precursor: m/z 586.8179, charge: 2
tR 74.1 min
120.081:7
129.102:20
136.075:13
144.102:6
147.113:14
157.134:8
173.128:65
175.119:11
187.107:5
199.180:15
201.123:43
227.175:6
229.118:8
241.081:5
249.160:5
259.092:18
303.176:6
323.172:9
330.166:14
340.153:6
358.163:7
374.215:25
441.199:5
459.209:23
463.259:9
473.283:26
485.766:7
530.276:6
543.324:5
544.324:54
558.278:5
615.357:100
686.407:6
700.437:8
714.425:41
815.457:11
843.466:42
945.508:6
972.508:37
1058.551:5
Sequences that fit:
- SLEEVAAVAQR	99%
Modifications: none
Molecular formula: C49H85N15O18
Matched intensity: 75%
Bond coverage: 9 of 10
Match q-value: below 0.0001
Observed mass: 1171.621 Da
Ions assigned:
a2	173.128
y1	175.119
b2	201.123
int(EV)	229.118
int(EE-18)	241.081
int(EE)	259.092
y2	303.176
b3	330.166
int(EEV)	358.163
y3	374.215
b4-18	441.199
b4	459.209
y4	473.283
y5	544.324
b5	558.278
y6	615.357
y7	714.425
y8	843.466
y9	972.508

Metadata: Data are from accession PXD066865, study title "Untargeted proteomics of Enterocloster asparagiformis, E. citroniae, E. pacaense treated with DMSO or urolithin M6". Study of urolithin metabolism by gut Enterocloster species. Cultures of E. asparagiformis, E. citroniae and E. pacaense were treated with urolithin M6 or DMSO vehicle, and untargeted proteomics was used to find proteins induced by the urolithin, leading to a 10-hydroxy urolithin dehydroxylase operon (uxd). Experimental condition: material: cell lysate; treatment: vehicle (DMSO); time: 4 h. The digesting enzyme was trypsin. Run on Orbitrap Fusion.